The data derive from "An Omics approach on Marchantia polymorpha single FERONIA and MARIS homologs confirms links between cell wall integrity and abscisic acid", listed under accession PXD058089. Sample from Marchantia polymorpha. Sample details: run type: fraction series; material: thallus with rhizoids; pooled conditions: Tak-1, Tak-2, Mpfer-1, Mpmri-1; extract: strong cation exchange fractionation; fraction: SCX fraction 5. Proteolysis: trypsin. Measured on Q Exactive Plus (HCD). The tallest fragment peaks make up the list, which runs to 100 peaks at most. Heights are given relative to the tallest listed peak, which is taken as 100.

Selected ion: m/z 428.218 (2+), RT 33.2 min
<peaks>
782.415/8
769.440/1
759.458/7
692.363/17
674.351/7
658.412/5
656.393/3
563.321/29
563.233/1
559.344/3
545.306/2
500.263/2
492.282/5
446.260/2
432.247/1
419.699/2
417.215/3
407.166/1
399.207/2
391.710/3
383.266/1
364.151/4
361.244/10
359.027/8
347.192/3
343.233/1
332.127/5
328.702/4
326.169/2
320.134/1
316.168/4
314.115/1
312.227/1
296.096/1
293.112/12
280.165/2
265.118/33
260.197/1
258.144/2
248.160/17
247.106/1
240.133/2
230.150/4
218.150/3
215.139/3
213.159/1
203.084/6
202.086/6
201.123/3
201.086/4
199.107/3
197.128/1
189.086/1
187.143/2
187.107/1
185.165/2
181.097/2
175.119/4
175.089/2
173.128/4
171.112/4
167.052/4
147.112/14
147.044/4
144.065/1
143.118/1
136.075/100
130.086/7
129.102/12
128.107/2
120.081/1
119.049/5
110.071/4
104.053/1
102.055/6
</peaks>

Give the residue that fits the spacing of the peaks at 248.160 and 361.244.
The separation is 113.084, consistent with leucine or isoleucine (L/I) at residue mass 113.084.

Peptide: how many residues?
The peptide has 7 residues.

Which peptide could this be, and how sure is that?
YEAMLTK
Assignment confidence: 99%
Not ruled out: n/a

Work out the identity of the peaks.
Imm-E = 102.055, Imm-M = 104.053, y1-H2O = 129.102, y1-NH3 = 130.086, Imm-Y = 136.075, y1 = 147.112, int. AM-CO = 175.089, int. LT-CO = 187.143, int. LT-H2O = 197.128, int. EA = 201.086, int. AM = 203.084, int. LT = 215.139, y2-H2O = 230.150, y2 = 248.160, a2 = 265.118, b2 = 293.112, int. EAM-H2O = 314.115, int. AML = 316.168, int. EAM = 332.127, y3-H2O = 343.233, y3 = 361.244, b3 = 364.151, int. AMLT = 417.215, parent-NH3++ = 419.699, y4 = 492.282, y5-H2O = 545.306, y5 = 563.321, y6-H2O = 674.351, y6 = 692.363

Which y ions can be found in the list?
y1, y2, y3, y4, y5 and y6.

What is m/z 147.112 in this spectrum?
m/z 147.112, ion y1, the last residue (K), charge 1+.